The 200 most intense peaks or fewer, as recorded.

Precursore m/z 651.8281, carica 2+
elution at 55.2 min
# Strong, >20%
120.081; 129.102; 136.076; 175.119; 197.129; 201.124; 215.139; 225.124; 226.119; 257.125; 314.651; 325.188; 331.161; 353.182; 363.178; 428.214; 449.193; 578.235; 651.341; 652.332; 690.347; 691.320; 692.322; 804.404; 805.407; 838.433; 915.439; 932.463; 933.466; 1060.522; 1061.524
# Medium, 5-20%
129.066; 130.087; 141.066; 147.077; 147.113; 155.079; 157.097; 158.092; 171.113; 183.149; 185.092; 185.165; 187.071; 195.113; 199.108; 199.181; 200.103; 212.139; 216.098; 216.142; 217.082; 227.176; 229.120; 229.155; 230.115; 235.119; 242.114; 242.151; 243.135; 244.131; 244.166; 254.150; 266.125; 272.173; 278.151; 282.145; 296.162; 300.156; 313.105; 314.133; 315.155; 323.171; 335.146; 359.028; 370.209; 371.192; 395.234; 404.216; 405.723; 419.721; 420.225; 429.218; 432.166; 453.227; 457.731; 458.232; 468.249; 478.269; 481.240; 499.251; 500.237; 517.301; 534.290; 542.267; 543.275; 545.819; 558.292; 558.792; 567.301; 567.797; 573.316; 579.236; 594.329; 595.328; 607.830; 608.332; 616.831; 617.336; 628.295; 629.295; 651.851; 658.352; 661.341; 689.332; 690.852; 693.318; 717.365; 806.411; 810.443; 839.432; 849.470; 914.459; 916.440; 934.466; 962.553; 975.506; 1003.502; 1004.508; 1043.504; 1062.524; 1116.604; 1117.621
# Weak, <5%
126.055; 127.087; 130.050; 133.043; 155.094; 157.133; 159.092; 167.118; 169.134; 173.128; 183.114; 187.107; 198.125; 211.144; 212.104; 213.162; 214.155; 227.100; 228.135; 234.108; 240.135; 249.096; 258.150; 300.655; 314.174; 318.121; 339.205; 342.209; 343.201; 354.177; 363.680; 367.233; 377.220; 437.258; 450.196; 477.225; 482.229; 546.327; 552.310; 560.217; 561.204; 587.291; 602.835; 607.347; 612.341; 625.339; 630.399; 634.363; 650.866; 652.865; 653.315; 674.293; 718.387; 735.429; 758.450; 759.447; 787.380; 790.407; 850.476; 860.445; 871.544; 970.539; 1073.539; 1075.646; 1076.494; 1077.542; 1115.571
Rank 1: ELGAQLIENC(cam)R
Estimated confidence: 99%
Modifications: carbamidomethylation on C10 | Error: +1.4 ppm | Intensity explained: 44% | Cleavages seen: 9 of 10 | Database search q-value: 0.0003 | Neutral mass: 1301.642 Da
What each peak is: 691.320 is y5; 804.404 is y6; 215.139 is a2; 578.235 is y4; 1060.522 is y9; 932.463 is y7; 225.124 is b2-H2O; 805.407 is y6 iso1; 1061.524 is y9 iso1; 449.193 is y3; 692.322 is y5 iso1; 175.119 is y1; 353.182 is b4-H2O; 257.125 is internal GAQ; 933.466 is y7 iso1; 915.439 is y7-NH3; 129.066 is internal GA; 282.145 is b3-H2O; 370.209 is internal LGAQ; 300.156 is b3; 579.236 is y4 iso1; 1003.502 is y8; 481.240 is b5-H2O; 243.135 is b2; 200.103 is internal AQ; 242.151 is internal QL; 199.181 is internal LI-CO; 806.411 is y6 iso2; 916.440 is y7-NH3 iso1; 457.731 is y7-H2O^2; 594.329 is b6-H2O; 1062.524 is y9 iso2; 171.113 is internal LG; 1004.508 is y8 iso1; 335.146 is y2; 1043.504 is y9-NH3; 216.142 is a2 iso1; 371.192 is b4; 227.176 is internal LI; 432.166 is y3-NH3; 499.251 is b5; 914.459 is y7-H2O; 934.466 is y7 iso2; 158.092 is y1-NH3; 595.328 is b6-H2O iso1; 458.232 is y7-H2O^2 iso1; 787.380 is y6-NH3; 482.229 is b5-NH3; 450.196 is y3 iso1; 214.155 is internal QL-CO; 343.201 is a4; 318.121 is y2-NH3; 674.293 is y5-NH3; 561.204 is y4-NH3; 133.043 is C(cam) immonium; 612.341 is b6
Probable second peptide in the scan: SPGSTIQILGAEK, 2+, precursor 650.86. Ions: 147.113 is y1; 185.092 is b2; 242.114 is b3; 404.216 is y4; 517.301 is y5; 543.275 is b6

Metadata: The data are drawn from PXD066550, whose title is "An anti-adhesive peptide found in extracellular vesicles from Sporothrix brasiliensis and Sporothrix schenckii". Taxonomy: Sporothrix sp. Digest: trypsin. Peptides were fragmented with HCD and the spectra were recorded on Orbitrap Exploris 480.